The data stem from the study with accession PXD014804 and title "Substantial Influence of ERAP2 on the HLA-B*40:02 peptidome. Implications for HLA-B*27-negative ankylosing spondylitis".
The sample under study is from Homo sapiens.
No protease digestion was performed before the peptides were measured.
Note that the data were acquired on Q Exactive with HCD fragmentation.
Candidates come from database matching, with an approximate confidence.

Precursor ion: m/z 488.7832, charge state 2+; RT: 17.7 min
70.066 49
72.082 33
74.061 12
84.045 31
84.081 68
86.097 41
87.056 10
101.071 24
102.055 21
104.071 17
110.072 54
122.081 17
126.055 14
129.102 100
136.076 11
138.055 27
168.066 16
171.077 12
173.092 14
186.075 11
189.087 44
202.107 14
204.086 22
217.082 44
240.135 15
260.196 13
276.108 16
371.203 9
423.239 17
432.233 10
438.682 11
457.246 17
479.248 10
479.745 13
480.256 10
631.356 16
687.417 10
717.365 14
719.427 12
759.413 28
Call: KEAMTRKI
Match confidence: 0.60
Also possible: none in contention
Labelled peaks: {"imm(K-NH3)": 84.081, "imm(L/I)": 86.097, "imm(E-H2O)": 84.045, "imm(E)": 102.055, "b7 2+": 423.239, "y5-NH3": 631.356, "b2-H2O": 240.135, "b6": 717.365, "y2": 260.196, "y6": 719.427, "imm(T)": 74.061}